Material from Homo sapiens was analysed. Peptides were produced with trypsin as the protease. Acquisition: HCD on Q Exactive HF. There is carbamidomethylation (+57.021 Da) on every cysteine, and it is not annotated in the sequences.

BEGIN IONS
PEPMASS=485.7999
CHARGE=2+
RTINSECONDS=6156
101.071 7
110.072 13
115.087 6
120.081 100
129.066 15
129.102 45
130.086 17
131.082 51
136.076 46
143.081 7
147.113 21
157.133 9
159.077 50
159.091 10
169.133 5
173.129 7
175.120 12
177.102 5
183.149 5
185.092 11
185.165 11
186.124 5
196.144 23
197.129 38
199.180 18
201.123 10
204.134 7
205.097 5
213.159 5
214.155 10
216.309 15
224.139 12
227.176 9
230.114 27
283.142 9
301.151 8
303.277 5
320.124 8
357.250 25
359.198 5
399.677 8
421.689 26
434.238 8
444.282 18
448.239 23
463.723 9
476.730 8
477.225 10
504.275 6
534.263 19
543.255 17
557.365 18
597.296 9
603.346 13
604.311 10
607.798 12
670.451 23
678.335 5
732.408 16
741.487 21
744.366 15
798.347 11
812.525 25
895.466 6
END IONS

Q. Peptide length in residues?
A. 10 residues in total.

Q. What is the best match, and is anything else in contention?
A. SAAALLSPIK
Match confidence: near certain

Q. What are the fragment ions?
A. y1 +K 147.113; y3 +PI 357.250; y4 +S 444.282; y5 +L 557.365; y6 +L 670.451; y7 +A 741.487; y8 +A 812.525; b2 +SA 159.077; b3 +A 230.114; b4 +A 301.151; y1-H2O 129.102; y1-NH3 130.086; b4-H2O 283.142; a2 131.082